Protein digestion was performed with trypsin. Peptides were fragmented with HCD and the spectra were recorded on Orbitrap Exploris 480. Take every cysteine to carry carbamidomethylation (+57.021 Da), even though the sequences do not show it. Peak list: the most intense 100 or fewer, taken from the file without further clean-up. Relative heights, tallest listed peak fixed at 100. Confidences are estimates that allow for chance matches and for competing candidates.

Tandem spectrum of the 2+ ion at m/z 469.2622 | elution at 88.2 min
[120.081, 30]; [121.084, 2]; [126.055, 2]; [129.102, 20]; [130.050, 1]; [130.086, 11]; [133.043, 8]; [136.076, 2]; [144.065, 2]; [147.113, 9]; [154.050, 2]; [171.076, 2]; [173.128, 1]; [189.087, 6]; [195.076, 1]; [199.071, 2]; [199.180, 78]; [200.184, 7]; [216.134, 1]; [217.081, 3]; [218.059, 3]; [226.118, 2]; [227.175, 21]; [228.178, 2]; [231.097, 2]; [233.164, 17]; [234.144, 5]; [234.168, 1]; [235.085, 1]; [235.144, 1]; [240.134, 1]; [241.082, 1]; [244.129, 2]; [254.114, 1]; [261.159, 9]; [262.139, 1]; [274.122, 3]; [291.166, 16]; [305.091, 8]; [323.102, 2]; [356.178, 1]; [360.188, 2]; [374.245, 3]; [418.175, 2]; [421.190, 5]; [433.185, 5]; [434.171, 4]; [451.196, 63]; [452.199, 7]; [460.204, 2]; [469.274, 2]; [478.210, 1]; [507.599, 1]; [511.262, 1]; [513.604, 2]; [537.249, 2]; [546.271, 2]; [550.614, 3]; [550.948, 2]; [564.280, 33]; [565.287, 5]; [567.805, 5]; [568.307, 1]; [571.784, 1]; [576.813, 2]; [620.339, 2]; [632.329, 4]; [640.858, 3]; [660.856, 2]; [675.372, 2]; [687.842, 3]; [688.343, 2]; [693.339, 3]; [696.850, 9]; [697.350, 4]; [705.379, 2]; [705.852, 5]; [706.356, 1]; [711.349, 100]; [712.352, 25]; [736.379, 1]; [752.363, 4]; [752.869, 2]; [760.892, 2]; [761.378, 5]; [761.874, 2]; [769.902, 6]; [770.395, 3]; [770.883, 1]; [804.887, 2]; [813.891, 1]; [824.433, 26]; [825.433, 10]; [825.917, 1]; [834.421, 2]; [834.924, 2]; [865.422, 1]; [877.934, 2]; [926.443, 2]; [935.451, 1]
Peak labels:
147.113	y1 +K
234.144	y2 +S
291.166	y3 +G
451.196	y4 +C
564.280	y5 +I
711.349	y6 +F
356.178	y6²⁺
824.433	y7 +L
227.175	b2 +LL
374.245	b3 +F
129.102	y1-H2O
130.086	y1-NH3
216.134	y2-H2O
433.185	y4-H2O
434.171	y4-NH3
546.271	y5-H2O
693.339	y6-H2O
199.180	a2
218.059	int(CG)
233.164	int(LF-CO)
261.159	int(LF)
274.122	int(IC)
305.091	int(CGS)
418.175	int(ICGS)
421.190	int(FIC)
478.210	int(FICG)
120.081	Imm-F
133.043	Imm-C(cam)
121.084	Imm-F M+1
200.184	a2 M+1
228.178	b2 M+1
234.168	int(LF-CO) M+1
452.199	y4 M+1
565.287	y5 M+1
712.352	y6 M+1
825.433	y7 M+1
Possible identities:
* LLFICGSK, probability 99%
PTMs: only the fixed ones; Formula: C43H72N10O11S; Calculated mass: 936.5103 Da; Explained intensity: 79%; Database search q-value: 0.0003; Precursor neutral mass: 936.510 Da; Termini: one end was not made by the enzyme